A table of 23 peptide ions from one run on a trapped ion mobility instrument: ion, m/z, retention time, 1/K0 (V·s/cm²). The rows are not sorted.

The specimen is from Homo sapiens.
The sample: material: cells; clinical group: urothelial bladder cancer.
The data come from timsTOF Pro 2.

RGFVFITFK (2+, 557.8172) RT 31.3 min; 1/K0 = 0.849
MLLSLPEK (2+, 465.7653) RT 26.7 min; 1/K0 = 0.779
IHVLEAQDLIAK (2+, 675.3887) RT 24.3 min; 1/K0 = 0.969
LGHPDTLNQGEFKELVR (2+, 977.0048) RT 21.8 min; 1/K0 = 1.133
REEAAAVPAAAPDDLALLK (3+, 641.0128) RT 28.3 min; 1/K0 = 0.803
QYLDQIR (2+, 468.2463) RT 15.3 min; 1/K0 = 0.797
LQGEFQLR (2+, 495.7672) RT 19.8 min; 1/K0 = 0.807
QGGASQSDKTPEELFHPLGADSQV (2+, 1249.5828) RT 28.1 min; 1/K0 = 1.216
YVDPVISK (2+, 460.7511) RT 13.6 min; 1/K0 = 0.771
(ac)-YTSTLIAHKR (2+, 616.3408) RT 36.5 min; 1/K0 = 0.882
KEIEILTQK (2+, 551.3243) RT 12.3 min; 1/K0 = 0.838
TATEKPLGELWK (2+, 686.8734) RT 22.4 min; 1/K0 = 0.971
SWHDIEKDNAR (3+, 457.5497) RT 7.4 min; 1/K0 = 0.759
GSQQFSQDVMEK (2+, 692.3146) RT 13.5 min; 1/K0 = 0.934
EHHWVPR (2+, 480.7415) RT 6.1 min; 1/K0 = 0.765
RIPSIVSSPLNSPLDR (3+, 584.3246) RT 27.5 min; 1/K0 = 0.890
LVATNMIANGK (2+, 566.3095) RT 17.0 min; 1/K0 = 0.835
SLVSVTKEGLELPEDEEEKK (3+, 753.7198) RT 23.4 min; 1/K0 = 0.969
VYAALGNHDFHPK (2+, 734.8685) RT 11.4 min; 1/K0 = 1.023
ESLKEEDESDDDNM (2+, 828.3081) RT 8.5 min; 1/K0 = 0.981
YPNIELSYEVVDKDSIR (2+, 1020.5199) RT 29.8 min; 1/K0 = 1.195
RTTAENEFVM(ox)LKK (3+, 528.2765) RT 11.0 min; 1/K0 = 0.798
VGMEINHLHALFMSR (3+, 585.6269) RT 29.3 min; 1/K0 = 0.846